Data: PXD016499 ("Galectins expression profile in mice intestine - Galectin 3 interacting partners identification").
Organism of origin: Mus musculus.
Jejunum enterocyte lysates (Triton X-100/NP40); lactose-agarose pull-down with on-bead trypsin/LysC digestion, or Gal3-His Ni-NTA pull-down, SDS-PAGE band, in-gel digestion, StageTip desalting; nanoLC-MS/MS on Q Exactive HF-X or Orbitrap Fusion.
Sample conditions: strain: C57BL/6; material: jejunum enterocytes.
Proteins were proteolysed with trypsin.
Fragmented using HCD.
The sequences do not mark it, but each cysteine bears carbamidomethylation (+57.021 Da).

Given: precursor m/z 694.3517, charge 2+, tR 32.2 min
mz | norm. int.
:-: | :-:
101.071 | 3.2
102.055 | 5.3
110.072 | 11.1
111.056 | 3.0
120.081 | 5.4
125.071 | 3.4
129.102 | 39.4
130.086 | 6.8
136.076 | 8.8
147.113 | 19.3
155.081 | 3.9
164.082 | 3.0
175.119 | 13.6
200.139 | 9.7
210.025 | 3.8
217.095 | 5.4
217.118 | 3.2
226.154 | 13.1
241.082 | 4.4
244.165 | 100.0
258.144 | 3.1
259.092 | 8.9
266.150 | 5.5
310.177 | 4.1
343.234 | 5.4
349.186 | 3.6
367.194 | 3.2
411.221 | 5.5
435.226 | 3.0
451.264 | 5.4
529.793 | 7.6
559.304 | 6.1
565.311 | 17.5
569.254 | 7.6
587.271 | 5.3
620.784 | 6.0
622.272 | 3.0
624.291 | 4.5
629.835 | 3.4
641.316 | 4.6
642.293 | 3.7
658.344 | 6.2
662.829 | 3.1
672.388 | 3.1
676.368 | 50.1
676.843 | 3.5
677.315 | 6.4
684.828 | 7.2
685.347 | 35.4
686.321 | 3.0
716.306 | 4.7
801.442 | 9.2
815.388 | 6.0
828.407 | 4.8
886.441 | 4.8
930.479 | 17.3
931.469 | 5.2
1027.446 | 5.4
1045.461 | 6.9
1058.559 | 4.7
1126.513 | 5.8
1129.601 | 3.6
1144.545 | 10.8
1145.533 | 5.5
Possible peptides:
* EEAKEEISEVPK (0.99)
Modifications: none | Formula: C59H98N14O24 | Precursor mass error: +0.7 ppm | Intensity explained: 62% | Backbone bonds with an ion: 10 of 11 | From protein: SWI/SNF complex subunit SMARCC2 (Smarcc2, Q6PDG5) | Residues: 784-795 | Neutral mass: 1386.689 Da | Termini: one end was not made by the enzyme
Fragment matches:
102.055 → a1
129.102 → y1-H2O
130.086 → y1-NH3
147.113 → y1
200.139 → int AK
226.154 → y2-H2O
241.082 → b2-H2O
244.165 → y2
258.144 → int KE
259.092 → b2
343.234 → y3
529.793 → y9(2+)
559.304 → y5
565.311 → y10(2+)
569.254 → b5-H2O
587.271 → b5
629.835 → y11(2+)
672.388 → y6
685.347 → precursor-H2O(2+)
716.306 → b6
801.442 → y7
930.479 → y8
1027.446 → b9-H2O
1045.461 → b9
1058.559 → y9
1126.513 → b10-H2O
1129.601 → y10
1144.545 → b10